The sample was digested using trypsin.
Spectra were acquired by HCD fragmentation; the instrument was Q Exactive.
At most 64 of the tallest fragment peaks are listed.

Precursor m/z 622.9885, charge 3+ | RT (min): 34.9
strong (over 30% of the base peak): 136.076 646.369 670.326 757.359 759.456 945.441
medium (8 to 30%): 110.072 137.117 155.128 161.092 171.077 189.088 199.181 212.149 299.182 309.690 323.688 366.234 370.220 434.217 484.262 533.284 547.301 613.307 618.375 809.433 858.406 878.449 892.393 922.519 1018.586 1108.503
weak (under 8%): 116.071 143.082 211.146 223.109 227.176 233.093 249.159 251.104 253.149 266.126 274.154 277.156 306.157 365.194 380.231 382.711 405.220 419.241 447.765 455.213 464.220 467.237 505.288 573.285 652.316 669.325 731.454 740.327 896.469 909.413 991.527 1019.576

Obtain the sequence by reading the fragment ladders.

The neutral mass calculated from the precursor m/z 622.9885 and charge 3+ is 1865.944 Da.

The y-ion series, read from the C-terminus, with a start of 19.018 (water plus a proton):
y1 155.128: +136.110 = K(+8.01)
y2 212.149: +57.021 = G
y3 299.182: +87.033 = S
y4 370.220: +71.038 = A
y5 484.262: +114.042 = N
y6 613.307: +129.045 = E
y7 670.326: +57.019 = G
y8 757.359: +87.033 = S
y9 858.406: +101.047 = T
y10 945.441: +87.035 = S
y11 1108.503: +163.062 = Y
Between the last y ion and the whole peptide (MH+): 758.45 = a stretch of undetermined residues

b ladder, starting at 1.007 for a proton, read from the N-terminus:
b2 211.146: +210.139 = perhaps L/I + P (order unknown)
b4 419.241: +208.095 = perhaps A + H (order unknown)
b5 547.301: +128.060 = Q
b6 646.369: +99.068 = V
b7 759.456: +113.087 = L/I
b8 922.519: +163.063 = Y

So far the sequence reads <210.139><208.095>QVLYSTSGENASGK[Label:13C(6)15N(2)], with masses in place of the unread parts. Each L may be isoleucine.

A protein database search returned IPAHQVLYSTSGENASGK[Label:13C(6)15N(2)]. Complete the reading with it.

Gap 210.139 -> IP (210.137)
Gap 208.095 -> AH (208.096)
Calculated mass 1865.936 Da; observed 1865.944 Da.

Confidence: firm, 99%
Peak labels: {"155.128": "y1", "212.149": "y2", "299.182": "y3", "370.220": "y4", "484.262": "y5", "613.307": "y6", "670.326": "y7", "757.359": "y8", "858.406": "y9", "945.441": "y10", "1108.503": "y11", "211.146": "b2", "419.241": "b4", "547.301": "b5", "274.154": "b5^2", "646.369": "b6", "323.688": "b6^2", "759.456": "b7", "380.231": "b7^2", "922.519": "b8", "137.117": "y1-18", "467.237": "y5-17", "652.316": "y7-18", "740.327": "y8-17", "464.220": "y10-18^2", "618.375": "a6", "731.454": "a7", "161.092": "int. ST-28", "171.077": "int. ST-18", "189.088": "int. ST", "223.109": "int. YS-28", "233.093": "int. YS-18", "249.159": "int. LY-28", "251.104": "int. YS", "266.126": "int. HQ", "277.156": "int. LY", "306.157": "int. PAH", "365.194": "int. HQV", "434.217": "int. PAHQ", "533.284": "int. PAHQV", "110.072": "imm(H)", "136.076": "imm(Y)"}